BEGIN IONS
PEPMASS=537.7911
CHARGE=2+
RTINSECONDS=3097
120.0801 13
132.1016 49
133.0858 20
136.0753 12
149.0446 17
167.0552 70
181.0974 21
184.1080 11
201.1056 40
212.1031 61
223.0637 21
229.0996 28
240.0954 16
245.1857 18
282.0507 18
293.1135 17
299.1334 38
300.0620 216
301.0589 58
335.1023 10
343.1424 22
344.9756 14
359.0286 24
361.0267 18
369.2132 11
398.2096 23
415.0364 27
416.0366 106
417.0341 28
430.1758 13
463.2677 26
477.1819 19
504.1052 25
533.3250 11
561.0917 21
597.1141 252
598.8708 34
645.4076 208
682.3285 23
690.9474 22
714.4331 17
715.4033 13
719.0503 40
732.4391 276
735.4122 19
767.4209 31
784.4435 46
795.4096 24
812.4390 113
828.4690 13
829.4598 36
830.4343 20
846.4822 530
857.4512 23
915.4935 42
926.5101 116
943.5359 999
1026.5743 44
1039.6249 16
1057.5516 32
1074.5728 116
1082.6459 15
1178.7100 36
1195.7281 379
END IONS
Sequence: MPNSPRFLL (almost certain, 99%)
Molecular formula: C49H79N13O12S | Explained intensity: 56% | Bond coverage: 6 of 8 | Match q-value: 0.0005 | Source protein: Solute carrier family 2, facilitated glucose transporter member 6 (SLC2A6, Q9UGQ3)
Annotated peaks:
943.5359: y8
846.4822: y7
732.4391: y6
645.4076: y5
1074.5728: precursor
926.5101: y8-NH3
212.1031: int PN
132.1016: y1
201.1056: a2
299.1334: int PNS
829.4598: y7-NH3
229.0996: b2
463.2677: y8-H2O++
343.1424: b3
245.1857: y2
714.4331: y6-H2O
120.0801: imm F
828.4690: y7-H2O
430.1758: b4
184.1080: int PN-CO

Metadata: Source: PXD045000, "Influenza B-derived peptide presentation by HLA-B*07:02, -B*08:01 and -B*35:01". The sample was obtained from Homo sapiens. The sample: strain: C1R.B*07:02; material: B-lymphoblastoid cells; genotype: transfected with HLA-B*07:02; treatment: uninfected; extract: HLA class I peptides immunopurified with W6/32 antibody; fraction: pool 7. Sample preparation did not include digestion with a protease. Instrument | Q Exactive.